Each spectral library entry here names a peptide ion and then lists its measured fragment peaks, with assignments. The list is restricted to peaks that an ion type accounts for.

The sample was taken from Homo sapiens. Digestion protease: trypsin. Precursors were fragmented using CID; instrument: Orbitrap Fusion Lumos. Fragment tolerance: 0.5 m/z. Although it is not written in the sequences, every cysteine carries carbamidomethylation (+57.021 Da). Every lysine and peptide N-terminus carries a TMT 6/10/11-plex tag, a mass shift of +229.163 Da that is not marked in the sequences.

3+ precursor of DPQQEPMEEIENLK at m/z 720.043
345.2 96 b1
376.3 999 y1
377.2 232 y1 M+1
489.3 284 y2
490.3 103 y2 M+1
570.4 110 b3
571.4 39 b3 M+1
603.4 423 y3
657.6 802 b9++
698.3 251 b4
715.5 63 y4-NH3
732.5 399 y4
733.5 226 y4 M+1
827.4 877 b5
845.6 114 y5
891.8 233 b13++
957.5 54 y6-NH3
1055.4 56 b7
1184.5 53 b8
1313.6 88 b9
Estimated probability: 0.99

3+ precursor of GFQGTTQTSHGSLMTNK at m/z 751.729
376.3 104 y1
434.3 48 b2
490.4 251 y2
516.9 95 b8-H2O++
526.0 94 b8++
549.9 110 y8-H2O++
558.9 330 y8++
562.4 122 b3
591.4 641 y3
592.4 52 y3 M+1
602.5 123 y9++
628.8 326 b10-H2O++
638.0 306 b10++
652.7 91 y10++
657.4 82 b11-H2O++
666.4 504 b11++
701.0 505 b12-H2O++
704.4 53 y4-H2O
709.9 762 b12++
720.4 151 b5
721.4 58 b5 M+1
722.4 777 y4
723.4 74 y4 M+1
757.5 306 b13-H2O++
766.6 365 b13++
817.9 101 y13++
821.4 129 b6
832.0 389 b14++
835.5 344 y5
836.5 36 y5 M+1
846.5 51 y14++
873.6 175 b15-H2O++
882.5 118 b15++
904.5 57 y6-H2O
922.5 385 y6
923.6 52 y6 M+1
939.6 148 b16++
949.5 184 b7
950.4 40 b7 M+1
961.6 97 y7-H2O
979.5 999 y7
980.5 132 y7 M+1
1032.5 32 b8-H2O
1116.6 152 y8
1119.6 204 b9-H2O
1137.6 458 b9
1138.5 97 b9 M+1
1203.6 98 y9
1274.6 40 b10
1304.6 37 y10
Estimated probability: 0.99